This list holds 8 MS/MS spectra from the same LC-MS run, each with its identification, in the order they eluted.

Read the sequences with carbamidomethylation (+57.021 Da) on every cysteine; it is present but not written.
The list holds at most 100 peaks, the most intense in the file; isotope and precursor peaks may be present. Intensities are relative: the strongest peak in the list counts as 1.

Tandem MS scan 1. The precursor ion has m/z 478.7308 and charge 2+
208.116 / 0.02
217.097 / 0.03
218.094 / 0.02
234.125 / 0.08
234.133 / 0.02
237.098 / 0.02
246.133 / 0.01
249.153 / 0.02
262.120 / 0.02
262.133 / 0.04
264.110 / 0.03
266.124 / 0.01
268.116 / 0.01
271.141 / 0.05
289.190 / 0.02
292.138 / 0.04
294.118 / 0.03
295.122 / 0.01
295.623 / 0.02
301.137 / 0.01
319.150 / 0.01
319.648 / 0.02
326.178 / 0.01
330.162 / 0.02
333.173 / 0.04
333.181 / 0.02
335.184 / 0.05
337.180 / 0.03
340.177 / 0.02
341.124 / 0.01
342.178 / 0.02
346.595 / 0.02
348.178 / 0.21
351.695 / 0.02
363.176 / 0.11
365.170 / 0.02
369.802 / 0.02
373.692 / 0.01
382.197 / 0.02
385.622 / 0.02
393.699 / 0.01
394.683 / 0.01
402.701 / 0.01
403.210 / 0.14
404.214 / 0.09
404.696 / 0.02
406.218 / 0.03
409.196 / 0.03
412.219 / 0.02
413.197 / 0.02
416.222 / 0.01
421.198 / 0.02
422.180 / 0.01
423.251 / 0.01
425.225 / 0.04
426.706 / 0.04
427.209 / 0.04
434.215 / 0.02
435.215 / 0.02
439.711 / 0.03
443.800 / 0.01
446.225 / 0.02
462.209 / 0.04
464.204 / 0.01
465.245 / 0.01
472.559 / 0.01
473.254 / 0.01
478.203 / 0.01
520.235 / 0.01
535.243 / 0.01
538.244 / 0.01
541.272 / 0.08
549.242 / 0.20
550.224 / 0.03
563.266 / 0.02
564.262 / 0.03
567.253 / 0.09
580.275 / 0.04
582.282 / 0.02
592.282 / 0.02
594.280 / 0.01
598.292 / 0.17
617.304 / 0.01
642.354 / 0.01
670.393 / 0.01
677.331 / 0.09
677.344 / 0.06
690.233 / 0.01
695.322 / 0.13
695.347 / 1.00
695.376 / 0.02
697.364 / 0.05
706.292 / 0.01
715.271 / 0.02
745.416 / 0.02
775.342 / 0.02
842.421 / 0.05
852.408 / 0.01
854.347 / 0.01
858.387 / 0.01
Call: NFPGHAADK
ID confidence: secure, 99%
Molecular formula: C42H61N13O13 | Calculated monoisotopic mass: 955.4512 Da | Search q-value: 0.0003 | Taxon: Caulobacter vibrioides | Order not fixed by the main ion series: H5-A6, D8-K9
Matched peaks: {"333.173": "y3", "541.272": "y5", "271.141": "y5++", "598.292": "y6", "695.347": "y7", "348.178": "y7++", "842.421": "y8", "262.120": "b2", "695.322": "b7", "262.133": "y5-H2O++", "580.275": "y6-H2O", "677.331": "y7-H2O", "413.197": "y8-NH3++", "535.243": "b5-H2O", "234.125": "a2", "266.124": "internal-GHA", "363.176": "internal-PGHA", "434.215": "internal-PGHAA", "549.242": "internal-PGHAAD"}

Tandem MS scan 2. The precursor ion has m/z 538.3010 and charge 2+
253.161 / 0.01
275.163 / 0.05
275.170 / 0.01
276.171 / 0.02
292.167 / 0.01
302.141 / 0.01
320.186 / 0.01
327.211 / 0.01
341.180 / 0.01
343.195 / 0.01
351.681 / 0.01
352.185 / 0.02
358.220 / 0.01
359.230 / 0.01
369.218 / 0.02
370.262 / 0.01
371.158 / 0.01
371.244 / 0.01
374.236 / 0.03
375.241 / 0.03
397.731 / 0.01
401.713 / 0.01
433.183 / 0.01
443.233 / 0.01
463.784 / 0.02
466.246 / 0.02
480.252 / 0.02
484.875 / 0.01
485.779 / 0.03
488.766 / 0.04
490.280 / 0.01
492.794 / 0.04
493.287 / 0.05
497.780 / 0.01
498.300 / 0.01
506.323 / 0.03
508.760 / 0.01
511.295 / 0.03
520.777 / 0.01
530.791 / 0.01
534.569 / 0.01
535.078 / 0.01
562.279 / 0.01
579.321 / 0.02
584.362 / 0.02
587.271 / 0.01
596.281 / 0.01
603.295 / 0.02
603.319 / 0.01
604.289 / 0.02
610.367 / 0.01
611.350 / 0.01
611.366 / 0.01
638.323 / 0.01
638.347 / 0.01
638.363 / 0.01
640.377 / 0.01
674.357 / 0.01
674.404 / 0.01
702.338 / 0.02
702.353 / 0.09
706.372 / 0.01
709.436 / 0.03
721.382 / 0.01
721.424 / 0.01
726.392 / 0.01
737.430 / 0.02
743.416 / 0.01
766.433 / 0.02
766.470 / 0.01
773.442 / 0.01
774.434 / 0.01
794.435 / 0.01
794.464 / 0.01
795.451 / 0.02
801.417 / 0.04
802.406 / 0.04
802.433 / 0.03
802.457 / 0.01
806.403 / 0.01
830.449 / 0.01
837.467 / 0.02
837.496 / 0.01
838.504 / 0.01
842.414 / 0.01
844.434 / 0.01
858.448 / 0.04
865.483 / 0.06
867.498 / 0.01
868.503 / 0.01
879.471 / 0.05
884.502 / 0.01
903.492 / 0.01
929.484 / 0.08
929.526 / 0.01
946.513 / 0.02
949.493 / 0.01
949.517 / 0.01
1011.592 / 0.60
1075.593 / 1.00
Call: LREGM(ox)VVGAK
ID confidence: probable, 90%
Molecular formula: C45H82N14O14S | Calculated monoisotopic mass: 1074.5856 Da | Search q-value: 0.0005 | Taxon: Caulobacter vibrioides | Order not fixed by the main ion series: L1-R2, E3-M5
Matched peaks: {"275.170": "y3", "374.236": "y4", "806.403": "y8", "603.295": "b5", "702.353": "b6", "351.681": "b6++", "801.417": "b7", "858.448": "b8", "929.484": "b9", "603.319": "y6-NH3", "253.161": "b2-NH3", "638.363": "b6-CH4SO", "737.430": "b7-CH4SO", "865.483": "b9-CH4SO", "371.244": "a3", "674.357": "a6", "830.449": "a8", "1075.593": "parent"}

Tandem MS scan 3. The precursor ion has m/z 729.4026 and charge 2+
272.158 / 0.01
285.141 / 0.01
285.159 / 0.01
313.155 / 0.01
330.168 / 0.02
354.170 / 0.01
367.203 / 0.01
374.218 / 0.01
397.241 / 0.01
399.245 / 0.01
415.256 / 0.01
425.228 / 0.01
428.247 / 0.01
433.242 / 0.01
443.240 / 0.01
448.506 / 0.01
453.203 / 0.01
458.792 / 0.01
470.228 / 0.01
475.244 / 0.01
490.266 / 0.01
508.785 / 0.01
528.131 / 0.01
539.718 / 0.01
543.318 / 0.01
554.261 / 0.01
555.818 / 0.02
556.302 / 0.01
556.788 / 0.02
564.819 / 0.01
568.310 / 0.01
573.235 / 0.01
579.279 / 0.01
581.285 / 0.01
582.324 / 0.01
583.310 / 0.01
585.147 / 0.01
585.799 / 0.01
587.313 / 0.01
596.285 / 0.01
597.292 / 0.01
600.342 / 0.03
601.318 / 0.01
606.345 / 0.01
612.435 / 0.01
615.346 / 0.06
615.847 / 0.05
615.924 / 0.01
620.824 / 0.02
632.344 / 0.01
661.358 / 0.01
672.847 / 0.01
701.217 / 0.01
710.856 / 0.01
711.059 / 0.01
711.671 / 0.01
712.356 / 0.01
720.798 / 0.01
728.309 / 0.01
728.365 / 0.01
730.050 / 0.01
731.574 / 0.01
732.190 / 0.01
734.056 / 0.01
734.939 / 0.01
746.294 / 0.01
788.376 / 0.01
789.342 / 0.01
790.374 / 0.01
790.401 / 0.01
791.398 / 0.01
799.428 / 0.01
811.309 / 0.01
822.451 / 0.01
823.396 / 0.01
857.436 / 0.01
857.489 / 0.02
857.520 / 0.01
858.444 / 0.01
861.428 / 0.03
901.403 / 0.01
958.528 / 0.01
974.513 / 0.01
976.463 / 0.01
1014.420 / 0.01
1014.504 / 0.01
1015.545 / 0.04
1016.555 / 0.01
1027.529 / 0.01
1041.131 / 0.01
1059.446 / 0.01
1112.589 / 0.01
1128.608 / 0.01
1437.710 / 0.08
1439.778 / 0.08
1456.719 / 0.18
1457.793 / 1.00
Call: IDTLGTKEPNITR
ID confidence: probable, 90%
Molecular formula: C62H108N18O22 | Calculated monoisotopic mass: 1456.7886 Da | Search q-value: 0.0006 | Taxon: Caulobacter vibrioides | Order not fixed by the main ion series: K7-E8, P9-R13
Matched peaks: {"600.342": "y5", "857.489": "y7", "958.528": "y8", "1015.545": "y9", "564.819": "y10++", "615.346": "y11++", "672.847": "y12++", "330.168": "b3", "601.318": "b6", "858.444": "b8", "582.324": "y5-H2O", "712.356": "y6-NH3", "555.818": "y10-H2O++", "556.302": "y10-NH3++", "606.345": "y11-H2O++", "583.310": "b6-H2O", "1457.793": "parent", "615.847": "y11++ M+1", "1016.555": "y9 M+1"}

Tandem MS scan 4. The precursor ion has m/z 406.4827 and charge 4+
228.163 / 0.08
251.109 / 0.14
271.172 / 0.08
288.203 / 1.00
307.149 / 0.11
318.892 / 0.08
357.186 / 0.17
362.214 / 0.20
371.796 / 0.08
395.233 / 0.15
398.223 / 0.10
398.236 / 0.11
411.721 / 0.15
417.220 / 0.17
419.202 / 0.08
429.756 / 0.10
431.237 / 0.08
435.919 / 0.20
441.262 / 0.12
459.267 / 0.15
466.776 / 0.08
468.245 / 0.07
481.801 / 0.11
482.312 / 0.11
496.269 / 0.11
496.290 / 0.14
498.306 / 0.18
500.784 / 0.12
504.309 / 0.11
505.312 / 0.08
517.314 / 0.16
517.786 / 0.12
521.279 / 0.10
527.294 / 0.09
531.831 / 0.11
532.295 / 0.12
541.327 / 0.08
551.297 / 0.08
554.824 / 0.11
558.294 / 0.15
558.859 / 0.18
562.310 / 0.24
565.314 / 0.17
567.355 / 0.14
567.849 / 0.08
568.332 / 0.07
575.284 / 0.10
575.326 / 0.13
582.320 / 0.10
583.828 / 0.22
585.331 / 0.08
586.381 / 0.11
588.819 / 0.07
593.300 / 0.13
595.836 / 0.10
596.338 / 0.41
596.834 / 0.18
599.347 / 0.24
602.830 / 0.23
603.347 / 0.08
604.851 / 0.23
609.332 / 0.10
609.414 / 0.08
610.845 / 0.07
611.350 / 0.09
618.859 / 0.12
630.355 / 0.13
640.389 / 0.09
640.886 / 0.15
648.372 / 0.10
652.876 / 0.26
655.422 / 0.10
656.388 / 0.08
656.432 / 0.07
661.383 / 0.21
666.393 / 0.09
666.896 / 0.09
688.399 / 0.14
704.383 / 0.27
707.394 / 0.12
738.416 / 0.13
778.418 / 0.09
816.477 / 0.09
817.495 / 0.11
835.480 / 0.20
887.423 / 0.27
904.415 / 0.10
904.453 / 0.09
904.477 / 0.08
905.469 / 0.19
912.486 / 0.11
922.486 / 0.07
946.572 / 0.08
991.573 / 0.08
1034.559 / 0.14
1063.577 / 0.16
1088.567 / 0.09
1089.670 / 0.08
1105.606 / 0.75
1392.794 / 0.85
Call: MVAIAERPRPVDIR
ID confidence: probable, 90%
Molecular formula: C70H123N23O19S | Calculated monoisotopic mass: 1621.9086 Da | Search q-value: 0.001 | Taxon: Caulobacter vibrioides | Order not fixed by the main ion series: M1-V2, A5-R9, P10-V11, I13-R14
Matched peaks: {"288.203": "y2", "599.347": "y5", "604.851": "y10++", "661.383": "y11++", "441.262": "y11+++", "1392.794": "y12", "610.845": "b11++", "271.172": "y2-NH3", "582.320": "y5-NH3", "738.416": "y6-NH3", "835.480": "y7-NH3", "991.573": "y8-NH3", "496.290": "y8-NH3++", "595.836": "y10-H2O++", "596.338": "y10-NH3++", "652.876": "y11-NH3++", "688.399": "y12-NH3++", "357.186": "internal-AER", "596.834": "y10-NH3++ M+1", "611.350": "b11++ M+1"}

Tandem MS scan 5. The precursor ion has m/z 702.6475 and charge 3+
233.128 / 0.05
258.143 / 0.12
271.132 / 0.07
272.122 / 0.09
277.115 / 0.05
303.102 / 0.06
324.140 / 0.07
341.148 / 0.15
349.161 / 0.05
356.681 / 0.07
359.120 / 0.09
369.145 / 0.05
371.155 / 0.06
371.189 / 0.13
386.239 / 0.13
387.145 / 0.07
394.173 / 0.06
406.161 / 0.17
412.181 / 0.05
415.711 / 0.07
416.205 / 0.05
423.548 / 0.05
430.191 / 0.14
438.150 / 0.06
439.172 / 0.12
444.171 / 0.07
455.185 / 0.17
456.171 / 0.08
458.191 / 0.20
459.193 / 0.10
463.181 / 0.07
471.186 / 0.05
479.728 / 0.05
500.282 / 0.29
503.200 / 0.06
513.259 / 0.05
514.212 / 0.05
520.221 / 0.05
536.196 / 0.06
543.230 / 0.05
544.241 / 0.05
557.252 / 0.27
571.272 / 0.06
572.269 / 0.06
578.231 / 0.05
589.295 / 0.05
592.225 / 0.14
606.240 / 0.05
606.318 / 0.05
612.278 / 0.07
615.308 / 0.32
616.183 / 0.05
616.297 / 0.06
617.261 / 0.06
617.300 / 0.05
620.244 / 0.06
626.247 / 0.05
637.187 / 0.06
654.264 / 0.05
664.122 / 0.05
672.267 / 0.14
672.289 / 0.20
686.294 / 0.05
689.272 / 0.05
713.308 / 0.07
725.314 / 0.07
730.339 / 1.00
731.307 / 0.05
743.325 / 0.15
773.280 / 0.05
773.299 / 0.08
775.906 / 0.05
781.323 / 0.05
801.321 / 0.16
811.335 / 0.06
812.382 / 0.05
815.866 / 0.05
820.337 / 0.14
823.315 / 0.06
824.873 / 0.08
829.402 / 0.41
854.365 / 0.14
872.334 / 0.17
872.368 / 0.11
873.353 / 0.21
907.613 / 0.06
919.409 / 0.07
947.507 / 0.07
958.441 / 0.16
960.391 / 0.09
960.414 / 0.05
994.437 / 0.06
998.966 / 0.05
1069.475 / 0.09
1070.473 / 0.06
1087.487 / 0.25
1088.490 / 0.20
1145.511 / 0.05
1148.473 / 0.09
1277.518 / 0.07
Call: ADDGVVDAEFEEVDDNKPAA
ID confidence: probable, 90%
Molecular formula: C88H132N22O38 | Calculated monoisotopic mass: 2104.9073 Da | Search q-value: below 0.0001 | Taxon: Caulobacter vibrioides | Order not fixed by the main ion series: A1-D2, D3-G4, P18-A20
Matched peaks: {"258.143": "y3", "386.239": "y4", "500.282": "y5", "615.308": "y6", "730.339": "y7", "829.402": "y8", "958.441": "y9", "479.728": "y9++", "1087.487": "y10", "544.241": "y10++", "824.873": "y15++", "960.414": "y18++", "359.120": "b4", "458.191": "b5", "557.252": "b6", "672.289": "b7", "743.325": "b8", "872.368": "b9", "1148.473": "b11", "1277.518": "b12", "713.308": "y7-NH3", "812.382": "y8-NH3", "1069.475": "y10-H2O", "815.866": "y15-H2O++", "654.264": "b7-H2O", "725.314": "b8-H2O", "854.365": "b9-H2O", "430.191": "a5", "272.122": "internal-DGV", "406.161": "internal-EFE", "444.171": "internal-VDDN", "463.181": "internal-DAEF", "459.193": "b5 M+1", "1070.473": "y10-H2O M+1", "1088.490": "y10 M+1"}

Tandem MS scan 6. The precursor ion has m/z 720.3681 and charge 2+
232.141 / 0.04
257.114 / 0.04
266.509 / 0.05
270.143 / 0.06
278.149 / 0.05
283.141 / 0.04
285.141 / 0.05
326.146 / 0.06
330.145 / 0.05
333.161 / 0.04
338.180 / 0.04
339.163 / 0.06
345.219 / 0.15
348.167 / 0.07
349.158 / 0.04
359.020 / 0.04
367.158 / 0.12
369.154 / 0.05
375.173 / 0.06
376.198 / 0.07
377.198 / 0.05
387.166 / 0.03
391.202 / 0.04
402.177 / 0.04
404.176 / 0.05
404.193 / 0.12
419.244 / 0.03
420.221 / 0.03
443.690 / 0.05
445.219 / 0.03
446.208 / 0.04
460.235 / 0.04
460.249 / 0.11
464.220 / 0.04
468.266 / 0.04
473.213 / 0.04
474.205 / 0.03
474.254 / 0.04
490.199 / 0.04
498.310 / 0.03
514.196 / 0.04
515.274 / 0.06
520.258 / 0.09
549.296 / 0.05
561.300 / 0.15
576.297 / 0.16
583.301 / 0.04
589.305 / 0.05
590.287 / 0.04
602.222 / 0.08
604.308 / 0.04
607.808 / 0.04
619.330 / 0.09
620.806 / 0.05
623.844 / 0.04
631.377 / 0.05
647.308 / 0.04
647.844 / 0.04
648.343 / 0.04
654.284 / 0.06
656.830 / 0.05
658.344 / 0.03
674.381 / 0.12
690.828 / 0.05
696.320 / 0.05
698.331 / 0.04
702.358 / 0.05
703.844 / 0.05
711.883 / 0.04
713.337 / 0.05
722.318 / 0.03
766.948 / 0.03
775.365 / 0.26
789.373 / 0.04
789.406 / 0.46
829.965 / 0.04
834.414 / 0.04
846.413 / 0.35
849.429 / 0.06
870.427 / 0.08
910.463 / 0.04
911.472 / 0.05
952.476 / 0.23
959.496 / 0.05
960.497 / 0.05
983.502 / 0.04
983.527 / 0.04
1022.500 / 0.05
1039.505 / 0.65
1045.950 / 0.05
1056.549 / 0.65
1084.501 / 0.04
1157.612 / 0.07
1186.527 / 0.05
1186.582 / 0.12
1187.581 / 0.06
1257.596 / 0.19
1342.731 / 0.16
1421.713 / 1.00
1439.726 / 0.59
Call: QGPTPLAWDEGLR
ID confidence: secure, 98%
Molecular formula: C64H98N18O20 | Calculated monoisotopic mass: 1438.7205 Da | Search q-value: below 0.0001 | Taxon: Caulobacter vibrioides | Order not fixed by the main ion series: Q1-P3, D9-E10, G11-R13
Matched peaks: {"345.219": "y3", "589.305": "y5", "775.365": "y6", "846.413": "y7", "959.496": "y8", "1056.549": "y9", "1157.612": "y10", "283.141": "b3", "1039.505": "y9-NH3", "520.258": "y9-NH3++", "367.158": "b4-NH3", "464.220": "b5-NH3", "834.414": "b8-NH3", "1439.726": "parent", "960.497": "y8 M+1"}

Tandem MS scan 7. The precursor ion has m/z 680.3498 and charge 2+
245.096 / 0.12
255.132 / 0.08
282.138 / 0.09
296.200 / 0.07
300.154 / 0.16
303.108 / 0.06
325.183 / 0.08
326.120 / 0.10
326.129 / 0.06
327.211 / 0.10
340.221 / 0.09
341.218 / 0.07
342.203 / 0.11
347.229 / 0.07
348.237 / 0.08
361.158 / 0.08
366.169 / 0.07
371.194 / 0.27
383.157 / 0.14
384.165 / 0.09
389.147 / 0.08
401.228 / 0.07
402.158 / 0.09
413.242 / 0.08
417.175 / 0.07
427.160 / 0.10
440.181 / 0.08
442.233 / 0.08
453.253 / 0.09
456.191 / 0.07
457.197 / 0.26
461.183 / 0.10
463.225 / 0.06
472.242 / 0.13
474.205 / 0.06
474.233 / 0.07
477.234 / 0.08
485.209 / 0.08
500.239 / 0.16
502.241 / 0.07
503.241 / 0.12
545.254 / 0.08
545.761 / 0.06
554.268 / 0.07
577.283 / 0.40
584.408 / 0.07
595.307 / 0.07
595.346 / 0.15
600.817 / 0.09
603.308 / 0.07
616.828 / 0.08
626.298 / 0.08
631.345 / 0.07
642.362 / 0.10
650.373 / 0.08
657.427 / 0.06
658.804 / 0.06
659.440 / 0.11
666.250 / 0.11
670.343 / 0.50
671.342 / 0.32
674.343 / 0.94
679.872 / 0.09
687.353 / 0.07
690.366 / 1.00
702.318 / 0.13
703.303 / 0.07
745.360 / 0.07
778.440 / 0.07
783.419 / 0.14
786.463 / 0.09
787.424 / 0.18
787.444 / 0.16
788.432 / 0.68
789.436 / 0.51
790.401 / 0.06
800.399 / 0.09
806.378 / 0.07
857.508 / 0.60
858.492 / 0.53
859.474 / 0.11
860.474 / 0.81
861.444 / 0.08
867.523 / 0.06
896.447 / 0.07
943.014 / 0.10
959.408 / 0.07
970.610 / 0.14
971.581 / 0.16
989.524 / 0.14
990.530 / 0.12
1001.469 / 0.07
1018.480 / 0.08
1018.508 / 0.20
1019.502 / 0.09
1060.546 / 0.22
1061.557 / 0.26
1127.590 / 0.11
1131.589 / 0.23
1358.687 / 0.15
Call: GLEAEAVLDDLSK
ID confidence: secure, 99%
Molecular formula: C58H98N14O23 | Calculated monoisotopic mass: 1358.6929 Da | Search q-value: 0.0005 | Taxon: Caulobacter vibrioides | Order not fixed by the main ion series: G1-L2, A6-V7, L11-K13
Matched peaks: {"347.229": "y3", "577.283": "y5", "690.366": "y6", "860.474": "y8", "989.524": "y9", "1060.546": "y10", "595.307": "y11++", "300.154": "b3", "371.194": "b4", "500.239": "b5", "670.343": "b7", "783.419": "b8", "472.242": "a5", "413.242": "internal-EAVL", "671.342": "b7 M+1", "990.530": "y9 M+1", "1061.557": "y10 M+1"}
Probable second peptide in the scan: CDIIAEGVIAAVK [z=2] - b3 389.147, y7 657.427, b6 702.318, y9 857.508

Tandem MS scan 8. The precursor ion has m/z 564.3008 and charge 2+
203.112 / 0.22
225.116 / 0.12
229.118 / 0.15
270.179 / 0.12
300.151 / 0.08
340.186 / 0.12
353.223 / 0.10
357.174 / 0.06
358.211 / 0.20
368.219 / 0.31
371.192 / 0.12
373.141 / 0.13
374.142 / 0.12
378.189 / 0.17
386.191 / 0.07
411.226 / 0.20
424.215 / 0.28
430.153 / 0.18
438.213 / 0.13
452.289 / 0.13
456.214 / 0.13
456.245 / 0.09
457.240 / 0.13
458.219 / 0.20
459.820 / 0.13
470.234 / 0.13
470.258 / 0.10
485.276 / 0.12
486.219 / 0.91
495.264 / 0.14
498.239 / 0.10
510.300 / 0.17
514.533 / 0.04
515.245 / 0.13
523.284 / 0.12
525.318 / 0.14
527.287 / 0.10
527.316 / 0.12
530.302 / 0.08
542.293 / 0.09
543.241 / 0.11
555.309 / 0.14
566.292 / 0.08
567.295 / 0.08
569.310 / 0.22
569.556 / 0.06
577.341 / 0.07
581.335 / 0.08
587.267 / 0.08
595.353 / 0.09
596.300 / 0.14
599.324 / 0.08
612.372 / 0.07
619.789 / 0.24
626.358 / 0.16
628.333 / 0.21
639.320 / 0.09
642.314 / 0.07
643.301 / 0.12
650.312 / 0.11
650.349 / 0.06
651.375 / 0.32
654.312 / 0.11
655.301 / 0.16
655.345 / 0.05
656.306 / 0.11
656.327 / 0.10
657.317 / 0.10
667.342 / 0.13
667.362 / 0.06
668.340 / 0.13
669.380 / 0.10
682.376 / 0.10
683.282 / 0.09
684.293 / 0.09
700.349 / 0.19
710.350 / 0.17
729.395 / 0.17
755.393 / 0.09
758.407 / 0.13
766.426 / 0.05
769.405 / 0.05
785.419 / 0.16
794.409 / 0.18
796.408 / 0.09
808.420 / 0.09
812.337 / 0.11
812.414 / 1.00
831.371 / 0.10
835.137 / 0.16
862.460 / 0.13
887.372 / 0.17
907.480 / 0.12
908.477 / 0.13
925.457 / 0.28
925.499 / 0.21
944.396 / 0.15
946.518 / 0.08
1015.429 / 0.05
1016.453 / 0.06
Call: DLAGELGVGLPS
ID confidence: secure, 99%
Molecular formula: C49H82N12O18 | Calculated monoisotopic mass: 1126.5870 Da | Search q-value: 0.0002 | Taxon: Caulobacter vibrioides | Order not fixed by the main ion series: D1-L2, L6-G7, P11-S12
Matched peaks: {"229.118": "b2", "300.151": "b3", "357.174": "b4", "486.219": "b5", "656.327": "b7", "755.393": "b8", "812.414": "b9", "925.499": "b10", "794.409": "b9-H2O", "907.480": "b10-H2O", "628.333": "a7", "270.179": "internal-LGV", "371.192": "internal-LAGE", "908.477": "b10-H2O M+1"}

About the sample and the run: Species: Caulobacter vibrioides NA1000. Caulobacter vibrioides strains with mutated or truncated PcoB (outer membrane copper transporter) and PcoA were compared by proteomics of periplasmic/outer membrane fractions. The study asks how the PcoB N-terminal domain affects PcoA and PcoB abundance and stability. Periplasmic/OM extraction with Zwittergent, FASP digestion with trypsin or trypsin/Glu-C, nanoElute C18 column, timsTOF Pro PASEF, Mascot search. The sample: strain: NA1000; medium: PYE. Enzyme used for proteolysis: trypsin. Instrument | timsTOF Pro.